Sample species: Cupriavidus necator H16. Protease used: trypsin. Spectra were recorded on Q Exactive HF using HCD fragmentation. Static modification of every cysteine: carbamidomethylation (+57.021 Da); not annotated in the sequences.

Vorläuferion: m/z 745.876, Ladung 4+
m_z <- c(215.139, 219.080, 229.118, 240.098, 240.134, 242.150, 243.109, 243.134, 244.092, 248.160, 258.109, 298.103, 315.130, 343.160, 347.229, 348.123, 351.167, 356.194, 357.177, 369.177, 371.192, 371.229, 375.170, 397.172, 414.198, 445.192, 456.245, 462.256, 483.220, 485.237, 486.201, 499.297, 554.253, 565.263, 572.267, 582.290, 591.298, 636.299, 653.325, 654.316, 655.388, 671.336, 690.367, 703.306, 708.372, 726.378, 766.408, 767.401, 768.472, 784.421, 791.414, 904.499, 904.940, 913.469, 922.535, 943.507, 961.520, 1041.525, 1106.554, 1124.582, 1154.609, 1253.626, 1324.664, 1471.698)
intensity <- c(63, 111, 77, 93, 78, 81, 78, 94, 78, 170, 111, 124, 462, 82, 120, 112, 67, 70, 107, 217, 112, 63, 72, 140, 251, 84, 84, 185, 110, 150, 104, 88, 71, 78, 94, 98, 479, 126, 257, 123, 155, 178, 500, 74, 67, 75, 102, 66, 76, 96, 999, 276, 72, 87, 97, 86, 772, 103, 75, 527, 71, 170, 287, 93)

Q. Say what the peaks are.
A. 791.414 = y7; 961.520 = y9; 1124.582 = y10; 690.367 = y6; 591.298 = y5; 315.130 = b3; 1324.664 = y12; 904.499 = y8; 653.325 = b7-H2O; 414.198 = b4; 462.256 = y4; 671.336 = b7; 1253.626 = y11; 248.160 = y2; 485.237 = b5; 397.172 = b4-NH3; 298.103 = b3-NH3; 654.316 = b7-NH3; 347.229 = y3; 371.192 = internal IEQ; 348.123 = internal M[+15.9949]AE; 219.080 = internal M[+15.9949]A; 258.109 = internal EQ; 1041.525 = b10; 766.408 = b8-H2O; 784.421 = b8; 572.267 = b6; 243.134 = internal IE; 1471.698 = y13; 240.098 = internal EQ-H2O; 913.469 = b9; 943.507 = y9-H2O; 445.192 = internal TVED; 343.160 = internal NEV; 242.150 = internal QI; 243.109 = internal QN; 244.092 = internal NE; 229.118 = internal EV; 904.940 = y16-H2O++; 375.170 = internal NLM[+15.9949]; 554.253 = b6-H2O; 1154.609 = b11; 356.194 = internal IQN; 215.139 = internal LT; 371.229 = internal ASVI

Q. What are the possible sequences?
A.
- ANEVASVIEQIQNLM[+15.9949]AEYGLTVEDVTK [0.99]

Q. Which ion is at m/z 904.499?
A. The annotation at m/z 904.499 is y8, which stands for the last 8 residues (LTVEDVTK), charge 1+.

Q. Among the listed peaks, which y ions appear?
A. y2, y3, y4, y5, y6, y7, y8, y9, y10, y11, y12 and y13.